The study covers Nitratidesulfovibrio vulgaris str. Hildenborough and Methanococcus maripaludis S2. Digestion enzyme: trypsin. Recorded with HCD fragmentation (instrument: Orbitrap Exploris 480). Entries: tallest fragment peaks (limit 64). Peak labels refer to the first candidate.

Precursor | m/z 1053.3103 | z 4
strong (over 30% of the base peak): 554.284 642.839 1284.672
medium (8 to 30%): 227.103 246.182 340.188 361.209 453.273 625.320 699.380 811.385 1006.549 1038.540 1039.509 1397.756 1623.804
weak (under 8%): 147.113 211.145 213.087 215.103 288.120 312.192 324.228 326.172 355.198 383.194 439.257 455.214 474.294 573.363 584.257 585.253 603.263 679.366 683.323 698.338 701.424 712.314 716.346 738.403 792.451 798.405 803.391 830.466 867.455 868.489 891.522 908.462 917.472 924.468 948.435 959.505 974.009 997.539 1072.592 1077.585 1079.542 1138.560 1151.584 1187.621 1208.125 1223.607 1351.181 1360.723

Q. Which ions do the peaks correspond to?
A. 147.113: y1; 211.145: LP internal; 213.087: PD internal; 215.103: VD internal; 227.103: EP internal; 246.182: y2; 288.120: b3; 324.228: LPL internal; 326.172: LPD internal; 340.188: LEP internal; 361.209: y3; 383.194: b4-18; 439.257: PEIV internal; 453.273: PLLE internal; 455.214: PDLE internal; 474.294: y4; 554.284: PEIVD internal; 573.363: y5; 584.257: PDLEE internal; 585.253: b6-18; 603.263: b6; 625.320: PEIVDA internal; 642.839: y11(2+); 679.366: PLLEPE internal; 698.338: b7-18; 699.380: y12(2+); 701.424: y6; 712.314: PDLEEQ internal; 716.346: b7; 830.466: y7; 908.462: b17-18(2+); 917.472: b17(2+); 948.435: b9-18; 959.505: y8; 974.009: b18(2+); 1038.540: b19(2+); 1072.592: y9; 1151.584: b21(2+); 1187.621: y10; 1208.125: b22(2+); 1284.672: y11; 1397.756: y12; 1623.804: b15

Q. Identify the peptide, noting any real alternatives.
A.
- EGTISDISYIMDKGLPLLEPEIVDALLPDLEEQVLDVK | near certain, 99%

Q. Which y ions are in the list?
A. y1, y2, y3, y4, y5, y6, y7, y8, y9, y10, y11 and y12.

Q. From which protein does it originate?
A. Small ribosomal subunit protein uS5 (rps5, Q6LXD3, Methanococcus maripaludis), residues 28 to 65.

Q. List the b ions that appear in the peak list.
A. b3, b6, b7, b15, b17, b18, b19, b21 and b22.